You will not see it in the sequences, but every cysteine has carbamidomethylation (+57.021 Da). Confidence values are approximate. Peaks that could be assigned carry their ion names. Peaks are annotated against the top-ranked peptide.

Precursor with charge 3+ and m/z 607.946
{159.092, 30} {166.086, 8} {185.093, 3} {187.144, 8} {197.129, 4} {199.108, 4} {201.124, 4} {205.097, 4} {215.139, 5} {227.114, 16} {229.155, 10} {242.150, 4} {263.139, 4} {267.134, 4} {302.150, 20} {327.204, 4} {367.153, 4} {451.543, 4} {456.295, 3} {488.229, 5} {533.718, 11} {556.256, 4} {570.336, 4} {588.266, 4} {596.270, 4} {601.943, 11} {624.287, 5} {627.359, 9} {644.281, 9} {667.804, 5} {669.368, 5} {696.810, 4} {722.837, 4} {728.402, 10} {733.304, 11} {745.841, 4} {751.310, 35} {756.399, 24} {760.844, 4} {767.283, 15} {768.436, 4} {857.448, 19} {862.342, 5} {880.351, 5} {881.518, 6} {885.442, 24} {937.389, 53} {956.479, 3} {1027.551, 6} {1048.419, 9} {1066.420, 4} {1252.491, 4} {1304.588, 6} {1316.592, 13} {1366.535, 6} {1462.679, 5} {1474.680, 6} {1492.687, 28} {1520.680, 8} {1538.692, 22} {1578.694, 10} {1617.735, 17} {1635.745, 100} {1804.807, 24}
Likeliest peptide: no peptide assigned

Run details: Source organism: Caenorhabditis elegans. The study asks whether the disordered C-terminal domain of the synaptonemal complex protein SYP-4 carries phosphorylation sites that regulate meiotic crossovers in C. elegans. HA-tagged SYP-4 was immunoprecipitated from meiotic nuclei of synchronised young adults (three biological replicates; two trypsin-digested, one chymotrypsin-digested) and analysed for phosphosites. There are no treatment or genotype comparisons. Sample conditions: strain: syp-4::ha(ie29); gfp::cosa-1(meIs8); genotype: HA-tagged SYP-4, GFP-tagged COSA-1; material: meiotic nuclei from germline; time: young adult (48 hours after L1); medium: peptone-enriched nematode growth medium with E. coli OP50; treatment: bait: anti-HA antibody (SYP-4::HA); extract: anti-HA immunoprecipitation, in-gel digestion. Digest: chymotrypsin.